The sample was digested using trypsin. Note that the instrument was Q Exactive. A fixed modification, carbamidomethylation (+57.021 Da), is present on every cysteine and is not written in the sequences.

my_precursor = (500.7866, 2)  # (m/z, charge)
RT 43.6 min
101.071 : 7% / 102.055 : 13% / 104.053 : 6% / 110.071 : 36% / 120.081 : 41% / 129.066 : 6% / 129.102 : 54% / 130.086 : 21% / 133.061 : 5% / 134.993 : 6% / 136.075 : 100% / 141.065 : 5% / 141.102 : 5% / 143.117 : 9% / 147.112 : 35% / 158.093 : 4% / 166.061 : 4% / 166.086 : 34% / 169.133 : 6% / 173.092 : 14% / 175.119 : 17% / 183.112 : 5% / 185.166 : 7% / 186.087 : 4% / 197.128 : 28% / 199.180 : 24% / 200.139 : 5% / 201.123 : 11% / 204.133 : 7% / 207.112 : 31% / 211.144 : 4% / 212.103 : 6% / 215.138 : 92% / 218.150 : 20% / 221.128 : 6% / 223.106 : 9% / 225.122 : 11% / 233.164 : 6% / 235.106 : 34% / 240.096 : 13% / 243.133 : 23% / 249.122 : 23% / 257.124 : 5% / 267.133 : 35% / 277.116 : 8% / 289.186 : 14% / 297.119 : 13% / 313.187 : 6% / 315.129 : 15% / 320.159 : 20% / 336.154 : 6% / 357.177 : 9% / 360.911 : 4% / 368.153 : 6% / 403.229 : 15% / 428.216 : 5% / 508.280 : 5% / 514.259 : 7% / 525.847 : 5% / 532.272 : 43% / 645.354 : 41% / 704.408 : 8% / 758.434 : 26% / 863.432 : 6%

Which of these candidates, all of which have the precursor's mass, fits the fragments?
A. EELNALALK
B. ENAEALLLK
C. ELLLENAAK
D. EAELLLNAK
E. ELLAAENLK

It's C: ELLLENAAK. Matched b and y ions per candidate: 1 for A, 2 for B, 8 for C, 2 for D and 4 for E.

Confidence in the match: 99%
Annotation: 215.138 = a2, 129.102 = y1-H2O, 532.272 = y5, 645.354 = y6, 147.112 = y1, 758.434 = y7, 243.133 = b2, 130.086 = y1-NH3, 218.150 = y2, 315.129 = internal ENA, 403.229 = y4, 289.186 = y3, 102.055 = a1, 297.119 = internal ENA-H2O, 225.122 = b2-H2O, 201.123 = y2-NH3, 357.177 = internal LEN, 514.259 = y5-H2O, 257.124 = internal NAA, 200.139 = y2-H2O, 428.216 = internal LENA